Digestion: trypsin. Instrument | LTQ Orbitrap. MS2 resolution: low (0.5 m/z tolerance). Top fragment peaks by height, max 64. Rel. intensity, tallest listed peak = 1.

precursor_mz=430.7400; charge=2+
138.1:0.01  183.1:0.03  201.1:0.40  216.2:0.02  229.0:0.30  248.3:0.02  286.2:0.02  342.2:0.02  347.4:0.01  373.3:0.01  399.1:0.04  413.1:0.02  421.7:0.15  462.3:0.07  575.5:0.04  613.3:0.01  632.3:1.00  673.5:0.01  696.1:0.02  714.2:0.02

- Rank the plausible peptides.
  * DLGLDVTK, high, 99%

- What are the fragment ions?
  201.1 -> a2 | 229.0 -> b2 | 286.2 -> b3 | 399.1 -> b4 | 421.7 -> parent-H2O 2+ | 462.3 -> y4 | 575.5 -> y5 | 613.3 -> b6 | 632.3 -> y6 | 696.1 -> b7-H2O

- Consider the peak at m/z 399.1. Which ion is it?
  The peak at m/z 399.1 is the ion b4, which here means the first 4 residues (DLGL), charge 1+.

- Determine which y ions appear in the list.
  y4, y5 and y6.